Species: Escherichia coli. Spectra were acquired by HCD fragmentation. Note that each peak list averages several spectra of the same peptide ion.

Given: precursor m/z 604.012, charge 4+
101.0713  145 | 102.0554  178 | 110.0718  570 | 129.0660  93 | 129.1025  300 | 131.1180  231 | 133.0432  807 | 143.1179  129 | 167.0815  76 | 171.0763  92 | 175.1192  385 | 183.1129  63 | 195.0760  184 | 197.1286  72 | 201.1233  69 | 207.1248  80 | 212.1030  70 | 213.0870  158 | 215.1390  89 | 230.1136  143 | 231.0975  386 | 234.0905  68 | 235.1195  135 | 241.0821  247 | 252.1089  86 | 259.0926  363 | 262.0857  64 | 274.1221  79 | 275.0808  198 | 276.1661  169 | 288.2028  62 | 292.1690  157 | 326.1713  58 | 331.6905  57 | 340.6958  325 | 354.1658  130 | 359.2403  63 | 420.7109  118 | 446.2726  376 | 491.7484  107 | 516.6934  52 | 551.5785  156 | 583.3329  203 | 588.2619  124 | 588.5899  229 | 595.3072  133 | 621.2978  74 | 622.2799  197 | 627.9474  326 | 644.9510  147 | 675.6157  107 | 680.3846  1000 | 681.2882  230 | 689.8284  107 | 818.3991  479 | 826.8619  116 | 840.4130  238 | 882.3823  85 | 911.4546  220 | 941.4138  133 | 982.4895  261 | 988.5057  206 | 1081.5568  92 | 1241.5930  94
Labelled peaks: 175.12 = y1 +R; 288.20 = y2 +I; 359.24 = y3 +A; 446.27 = y4 +S; 583.33 = y5 +H; 292.17 = y5++; 680.38 = y6 +P; 340.70 = y6++; 840.41 = y7 +C(+57.02); 420.71 = y7++; 911.45 = y8 +A; 982.49 = y9 +A; 491.75 = y9++; 1081.56 = y10 +V; 1241.59 = y11 +C(+57.02); 621.30 = y11++; 689.83 = y12++ +H; 826.86 = y14++ +C(+57.02)N; 551.58 = y14+++; 941.41 = y16++ +TQ; 627.95 = y16+++; 681.29 = y17+++ +C(+57.02); 259.09 = b2 +EE; 331.69 = y6-H2O++; 882.38 = y15-NH3++; 241.08 = b2-H2O; 354.17 = b3-H2O; 102.06 = a1; 231.10 = a2; 207.12 = internal PH-CO; 212.10 = internal TQ-H2O; 230.11 = internal TQ; 234.09 = internal C(+57.02)T-CO; 235.12 = internal PH; 252.11 = internal NH; 262.09 = internal C(+57.02)T; 274.12 = internal LC(+57.02); 275.08 = internal C(+57.02)N; 101.07 = imm(Q); 110.07 = imm(H); 133.04 = imm(C(cam))
Peptide: EELC(+57.02)TQC(+57.02)NHC(+57.02)VAAC(+57.02)PHSAIR
Est. probability: 99%
Modified residues: carbamidomethylation on C4, carbamidomethylation on C7, carbamidomethylation on C10 and carbamidomethylation on C14
Share of listed intensity explained: 72%
Protein match: Probable pyruvate-flavodoxin oxidoreductase (ydbK, P52647)
Protein positions: 686-705
Protein's organism: Escherichia coli
Stretches of unproven order: T5-Q6, C7-N8